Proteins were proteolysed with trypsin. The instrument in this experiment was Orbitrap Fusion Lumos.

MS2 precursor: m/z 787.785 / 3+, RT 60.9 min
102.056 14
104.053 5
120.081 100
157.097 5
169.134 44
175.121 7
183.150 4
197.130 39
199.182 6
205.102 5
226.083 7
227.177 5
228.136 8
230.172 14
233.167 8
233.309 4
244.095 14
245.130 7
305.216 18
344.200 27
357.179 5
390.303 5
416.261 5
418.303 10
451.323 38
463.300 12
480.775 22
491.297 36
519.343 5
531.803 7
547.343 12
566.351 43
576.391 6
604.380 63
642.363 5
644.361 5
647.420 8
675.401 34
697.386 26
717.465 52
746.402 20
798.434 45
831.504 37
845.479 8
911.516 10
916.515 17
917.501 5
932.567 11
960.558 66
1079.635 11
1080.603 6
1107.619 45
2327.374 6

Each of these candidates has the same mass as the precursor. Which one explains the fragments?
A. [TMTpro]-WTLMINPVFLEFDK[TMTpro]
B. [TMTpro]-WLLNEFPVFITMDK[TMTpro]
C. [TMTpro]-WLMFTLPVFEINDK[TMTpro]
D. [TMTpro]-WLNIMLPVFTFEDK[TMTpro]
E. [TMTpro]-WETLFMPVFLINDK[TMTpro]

B fits best. Ion types: b and y; matched: 3 for A, 11 for B, 4 for C, 5 for D and 3 for E.

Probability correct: 99%
Peak annotations: 451.323 is y1, 566.351 is y2, 697.386 is y3, 798.434 is y4, 911.516 is y5, 491.297 is b1, 604.380 is b2, 717.465 is b3, 831.504 is b4, 960.558 is b5, 1107.619 is b6, 463.300 is a1, 576.391 is a2, 169.134 is internal-PV-CO, 197.130 is internal-PV, 199.182 is internal-LL-CO, 226.083 is internal-NE-H2O, 227.177 is internal-LL, 228.136 is internal-LN, 244.095 is internal-NE, 245.130 is internal-FP, 344.200 is internal-FPV, 357.179 is internal-LNE, 102.056 is E immonium, 104.053 is M immonium, 120.081 is F immonium, 305.216 is intact tag